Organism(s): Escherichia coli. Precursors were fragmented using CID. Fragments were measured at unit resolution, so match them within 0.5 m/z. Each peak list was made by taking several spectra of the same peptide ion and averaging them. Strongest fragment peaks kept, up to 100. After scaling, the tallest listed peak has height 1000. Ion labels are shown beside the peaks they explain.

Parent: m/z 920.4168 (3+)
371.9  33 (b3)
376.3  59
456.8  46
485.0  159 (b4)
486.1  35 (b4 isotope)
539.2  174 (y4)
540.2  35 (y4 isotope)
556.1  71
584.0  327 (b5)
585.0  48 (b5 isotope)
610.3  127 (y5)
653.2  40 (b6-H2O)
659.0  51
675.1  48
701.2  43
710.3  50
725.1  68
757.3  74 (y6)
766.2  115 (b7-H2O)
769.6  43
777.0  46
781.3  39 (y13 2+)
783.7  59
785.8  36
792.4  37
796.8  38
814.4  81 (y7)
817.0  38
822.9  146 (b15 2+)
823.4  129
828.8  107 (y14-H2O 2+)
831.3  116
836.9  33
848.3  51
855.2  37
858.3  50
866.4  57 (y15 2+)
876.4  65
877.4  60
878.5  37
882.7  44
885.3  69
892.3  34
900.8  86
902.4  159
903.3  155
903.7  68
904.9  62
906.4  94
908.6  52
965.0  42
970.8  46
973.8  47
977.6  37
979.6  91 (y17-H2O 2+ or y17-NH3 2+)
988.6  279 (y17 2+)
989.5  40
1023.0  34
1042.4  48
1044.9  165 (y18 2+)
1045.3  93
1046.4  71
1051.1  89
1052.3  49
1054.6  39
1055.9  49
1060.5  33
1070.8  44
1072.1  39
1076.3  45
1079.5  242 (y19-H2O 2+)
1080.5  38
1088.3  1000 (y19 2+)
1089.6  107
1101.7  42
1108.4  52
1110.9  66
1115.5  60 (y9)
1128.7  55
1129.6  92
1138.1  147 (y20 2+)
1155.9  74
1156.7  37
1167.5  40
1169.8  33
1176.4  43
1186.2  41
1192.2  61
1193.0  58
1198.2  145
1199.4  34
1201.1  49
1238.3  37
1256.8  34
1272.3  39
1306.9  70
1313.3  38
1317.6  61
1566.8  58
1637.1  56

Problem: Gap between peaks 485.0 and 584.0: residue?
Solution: Peak-to-peak difference 99.0; matches valine (V), residue mass 99.1.

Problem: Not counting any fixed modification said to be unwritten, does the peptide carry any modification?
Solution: Yes. Present: cyclisation to pyroglutamate on Q1.

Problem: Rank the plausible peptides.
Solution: Q[Gln->pyro-Glu]YPIVSIEDGLDESDWDGFAYQTK (prob. 99%)

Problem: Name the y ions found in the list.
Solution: y4, y5, y6, y7, y9, y13, y15, y17, y18, y19 and y20.